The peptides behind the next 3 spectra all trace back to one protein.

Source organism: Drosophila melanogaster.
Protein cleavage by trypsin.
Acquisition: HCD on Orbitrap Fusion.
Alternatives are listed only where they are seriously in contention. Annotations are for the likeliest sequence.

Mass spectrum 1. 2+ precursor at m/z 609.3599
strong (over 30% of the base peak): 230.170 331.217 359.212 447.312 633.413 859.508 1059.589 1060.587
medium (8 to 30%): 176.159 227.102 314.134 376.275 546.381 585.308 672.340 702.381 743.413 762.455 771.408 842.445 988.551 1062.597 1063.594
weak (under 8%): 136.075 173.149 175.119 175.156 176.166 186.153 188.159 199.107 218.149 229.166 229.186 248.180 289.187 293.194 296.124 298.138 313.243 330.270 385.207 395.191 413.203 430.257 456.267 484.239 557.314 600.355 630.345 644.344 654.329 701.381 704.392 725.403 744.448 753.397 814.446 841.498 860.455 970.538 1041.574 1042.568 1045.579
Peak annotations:
mz,ion
376.28,y(1) +K(+229.16)
447.31,y(2) +A
546.38,y(3) +V
633.41,y(4) +S
762.46,y(5) +E
859.51,y(6) +P
430.26,y(6)++
359.21,b(1) +(+229.16)-E
456.27,b(2) +P
585.31,b(3) +E
672.34,b(4) +S
771.41,b(5) +V
842.45,b(6) +A
744.45,y(5)-H2O
841.50,y(6)-H2O
654.33,b(4)-H2O
753.40,b(5)-H2O
331.22,a(1)
557.31,a(3)
644.34,a(4)
743.41,a(5)
814.45,a(6)
600.36,precursor-H2O++
199.11,int. PE-CO
227.10,int. PE
296.12,int. PES-H2O
314.13,int. PES
413.20,int. PESV
484.24,int. PESVA
230.17,whole tag
Interpretation: (+229.16)-EPESVAK(+229.16)
Probability correct: 0.99

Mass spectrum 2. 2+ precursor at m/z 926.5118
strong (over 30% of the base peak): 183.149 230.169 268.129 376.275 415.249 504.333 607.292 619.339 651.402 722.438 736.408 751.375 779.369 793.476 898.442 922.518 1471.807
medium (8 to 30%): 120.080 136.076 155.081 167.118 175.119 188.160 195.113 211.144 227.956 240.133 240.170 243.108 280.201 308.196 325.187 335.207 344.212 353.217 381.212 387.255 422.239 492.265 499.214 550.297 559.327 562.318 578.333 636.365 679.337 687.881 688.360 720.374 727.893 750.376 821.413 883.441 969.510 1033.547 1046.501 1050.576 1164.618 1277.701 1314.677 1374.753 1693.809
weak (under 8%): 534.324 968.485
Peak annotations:
mz,ion
376.28,y(1) +K(+229.16)
504.33,y(2) +Q
651.40,y(3) +F
722.44,y(4) +A
793.48,y(5) +A
922.52,y(6) +E
1050.58,y(7) +Q
1164.62,y(8) +N
1277.70,y(9) +L
1374.75,y(10) +P
687.88,y(10)++
1471.81,y(11) +P
736.41,y(11)++
268.13,b(3) +(+42.01)-AGP
381.21,b(4) +L
1033.55,y(7)-NH3
727.89,y(11)-NH3++
240.13,a(3)
353.22,a(4)
155.08,int. GP
167.12,int. PP-CO
183.15,int. PL-CO
195.11,int. PP
211.14,int. PL
243.11,int. NQ
308.20,int. PLP
325.19,int. PLN
422.24,int. PPLN
550.30,int. PPLNQ
679.34,int. PPLNQE
120.08,imm F
230.17,whole tag
Interpretation: (+42.01)-AGPLPPLNQEAAFQK(+229.16)
Probability correct: 0.99

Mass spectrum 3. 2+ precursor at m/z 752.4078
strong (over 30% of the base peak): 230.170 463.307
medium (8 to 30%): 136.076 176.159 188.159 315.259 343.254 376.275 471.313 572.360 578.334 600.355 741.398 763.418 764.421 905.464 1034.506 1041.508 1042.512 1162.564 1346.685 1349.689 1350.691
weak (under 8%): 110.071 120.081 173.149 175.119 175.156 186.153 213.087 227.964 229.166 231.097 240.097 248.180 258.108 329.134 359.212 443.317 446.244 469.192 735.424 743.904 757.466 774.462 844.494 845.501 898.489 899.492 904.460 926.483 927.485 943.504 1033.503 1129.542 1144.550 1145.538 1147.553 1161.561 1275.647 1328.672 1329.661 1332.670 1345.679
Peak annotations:
mz,ion
376.28,y(1) +K(+229.16)
463.31,y(2) +S
578.33,y(3) +D
741.40,y(4) +Y
904.46,y(5) +Y
1033.50,y(6) +E
1161.56,y(7) +Q
343.25,b(1) +(+229.16)-L
471.31,b(2) +Q
600.36,b(3) +E
763.42,b(4) +Y
926.48,b(5) +Y
1041.51,b(6) +D
315.26,a(1)
443.32,a(2)
572.36,a(3)
735.42,a(4)
898.49,a(5)
240.10,int. QE-H2O
258.11,int. QE
136.08,imm Y
230.17,whole tag
Interpretation: (+229.16)-LQEYYDSK(+229.16)
Probability correct: 0.99

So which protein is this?
Glucose-6-phosphate isomerase (Pgi, P52029).

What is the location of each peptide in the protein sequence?
AGPLPPLNQEAAFQK (2-16), LQEYYDSK (17-24), EPESVAK (239-245).

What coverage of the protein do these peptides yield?
Sequence coverage: 30/558 residues, 5%.